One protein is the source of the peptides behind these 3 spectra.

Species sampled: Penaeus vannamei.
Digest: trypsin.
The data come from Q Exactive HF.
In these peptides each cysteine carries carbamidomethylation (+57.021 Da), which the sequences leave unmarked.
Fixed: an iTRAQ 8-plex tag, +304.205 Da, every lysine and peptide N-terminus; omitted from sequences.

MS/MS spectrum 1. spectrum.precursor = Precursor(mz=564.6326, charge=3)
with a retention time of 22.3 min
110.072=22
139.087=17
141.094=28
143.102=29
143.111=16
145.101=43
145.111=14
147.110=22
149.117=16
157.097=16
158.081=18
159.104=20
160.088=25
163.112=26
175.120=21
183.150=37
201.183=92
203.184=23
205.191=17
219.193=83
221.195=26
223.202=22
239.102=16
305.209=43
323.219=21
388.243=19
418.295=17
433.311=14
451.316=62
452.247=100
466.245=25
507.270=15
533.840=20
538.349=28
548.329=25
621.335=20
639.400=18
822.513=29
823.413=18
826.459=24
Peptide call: M[+15.9949]PIDEM[+15.9949]TSK
Reliability: 0.98
Also possible: none
Explained peaks:
433.311  y1-H2O
451.316  y1
452.247  b1
538.349  y2
639.400  y3

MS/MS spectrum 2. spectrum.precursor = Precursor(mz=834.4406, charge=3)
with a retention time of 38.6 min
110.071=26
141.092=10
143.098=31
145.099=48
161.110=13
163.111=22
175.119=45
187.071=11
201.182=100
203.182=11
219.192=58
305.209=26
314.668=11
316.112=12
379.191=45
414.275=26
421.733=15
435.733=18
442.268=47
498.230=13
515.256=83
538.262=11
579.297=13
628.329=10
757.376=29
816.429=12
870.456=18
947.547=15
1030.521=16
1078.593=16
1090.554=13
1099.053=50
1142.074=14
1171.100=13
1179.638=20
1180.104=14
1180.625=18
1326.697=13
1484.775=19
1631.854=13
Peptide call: HGEEIFGTFTMKPNER
Reliability: 0.99
Also possible: none
Explained peaks:
110.071  Imm-H
175.119  y1
187.071  int GE
305.209  cleaved tag
314.668  b3++
316.112  int GEE
379.191  b4++
414.275  a1
435.733  b5++
442.268  b1
498.230  y4-NH3
515.256  y4
579.297  b8-H2O++
628.329  b3
757.376  b4
816.429  y11++
870.456  b5
947.547  y5
1030.521  y15++
1078.593  y6
1090.554  b14-H2O++
1179.638  y7
1326.697  y8
1484.775  y10
1631.854  y11

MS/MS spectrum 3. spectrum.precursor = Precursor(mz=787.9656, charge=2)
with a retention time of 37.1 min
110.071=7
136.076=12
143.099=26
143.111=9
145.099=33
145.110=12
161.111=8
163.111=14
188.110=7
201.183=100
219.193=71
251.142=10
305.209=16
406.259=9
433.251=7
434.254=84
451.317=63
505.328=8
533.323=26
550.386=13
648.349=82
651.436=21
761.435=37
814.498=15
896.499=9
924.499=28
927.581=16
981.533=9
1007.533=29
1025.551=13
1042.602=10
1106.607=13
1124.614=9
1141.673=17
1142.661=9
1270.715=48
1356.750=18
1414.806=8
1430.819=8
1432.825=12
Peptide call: EVDLYTVK
Reliability: 0.99
Also possible: none
Explained peaks:
136.076  Imm-Y
406.259  a1
434.254  b1
451.317  y1
505.328  a2
533.323  b2
550.386  y2
648.349  b3
651.436  y3
761.435  b4
814.498  y4
896.499  a5
924.499  b5
927.581  y5
1007.533  b6-H2O
1025.551  b6
1042.602  y6
1106.607  b7-H2O
1124.614  b7
1141.673  y7

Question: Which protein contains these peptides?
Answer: type I protein arginine methyltransferase (C7M84_000925, A0A423TV72).

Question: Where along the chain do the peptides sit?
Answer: MPIDEMTSK (13-21), EVDLYTVK (225-232), HGEEIFGTFTMKPNER (298-313).

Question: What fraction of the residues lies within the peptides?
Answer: The sequence coverage is 33 of 342 residues, equal to 10%.